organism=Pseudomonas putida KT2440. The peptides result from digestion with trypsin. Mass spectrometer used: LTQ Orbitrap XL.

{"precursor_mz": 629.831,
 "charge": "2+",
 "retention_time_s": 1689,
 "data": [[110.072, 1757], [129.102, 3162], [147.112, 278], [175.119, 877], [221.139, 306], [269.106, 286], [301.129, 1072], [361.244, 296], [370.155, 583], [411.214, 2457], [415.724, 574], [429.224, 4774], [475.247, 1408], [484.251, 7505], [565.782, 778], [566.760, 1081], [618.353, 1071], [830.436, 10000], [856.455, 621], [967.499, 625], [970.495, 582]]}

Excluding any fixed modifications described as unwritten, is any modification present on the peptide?
No, none.

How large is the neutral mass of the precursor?
Applying (m/z − 1.00728) × 2 yields 1257.647 Da.

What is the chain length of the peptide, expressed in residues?
Peptide length = 10 residues.

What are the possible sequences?
KYHPDVSKER
Confidence in the match: near certain, 99%
Also possible: none found

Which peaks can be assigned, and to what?
H immonium at 110.072, y1 at 175.119, internal-YH at 301.129, b3-H2O at 411.214, y7++ at 415.724, b3 at 429.224, y8-H2O++ at 475.247, y8++ at 484.251, y9++ at 565.782, y5 at 618.353, y7 at 830.436, y8 at 967.499

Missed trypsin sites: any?
The chain stayed uncut after K1 and K8, which makes 2.

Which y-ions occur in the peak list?
y1, y5, y7, y8 and y9.